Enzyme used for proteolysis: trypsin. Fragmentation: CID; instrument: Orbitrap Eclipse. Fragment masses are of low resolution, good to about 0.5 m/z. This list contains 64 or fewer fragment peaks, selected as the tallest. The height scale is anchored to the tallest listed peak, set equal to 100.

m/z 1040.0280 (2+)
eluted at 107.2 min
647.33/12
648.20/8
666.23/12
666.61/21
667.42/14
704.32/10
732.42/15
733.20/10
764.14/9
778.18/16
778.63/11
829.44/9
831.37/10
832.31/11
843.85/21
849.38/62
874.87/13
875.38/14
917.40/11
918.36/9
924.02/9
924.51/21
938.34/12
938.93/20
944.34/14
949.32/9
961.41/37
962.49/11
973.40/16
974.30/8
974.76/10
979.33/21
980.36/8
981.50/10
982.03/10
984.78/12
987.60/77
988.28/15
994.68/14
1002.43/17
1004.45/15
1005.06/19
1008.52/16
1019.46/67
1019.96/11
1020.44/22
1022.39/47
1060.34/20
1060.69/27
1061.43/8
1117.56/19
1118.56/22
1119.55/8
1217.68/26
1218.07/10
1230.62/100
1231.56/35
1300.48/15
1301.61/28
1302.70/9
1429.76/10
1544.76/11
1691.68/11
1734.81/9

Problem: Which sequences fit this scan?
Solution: AVGQGYASGLRGIAQDFGVNV
Match confidence: 90%

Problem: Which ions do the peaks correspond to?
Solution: 647.33 [b(7)], 831.37 [y(8)-H2O], 832.31 [y(8)-NH3], 849.38 [y(8)], 962.49 [y(9)], 1002.43 [y(10)-NH3], 1004.45 [y(20)(2+)], 1019.46 [y(10)], 1117.56 [b(12)], 1230.62 [b(13)], 1231.56 [b(13) M+1], 1301.61 [b(14)], 1302.70 [b(14) M+1], 1429.76 [b(15)], 1544.76 [b(16)], 1691.68 [b(17)]

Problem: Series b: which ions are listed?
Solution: b7, b12, b13, b14, b15, b16 and b17.

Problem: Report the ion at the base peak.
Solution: At m/z 1230.62 the ion is b(13), which denotes the first 13 residues (AVGQGYASGLRGI), charge 1+.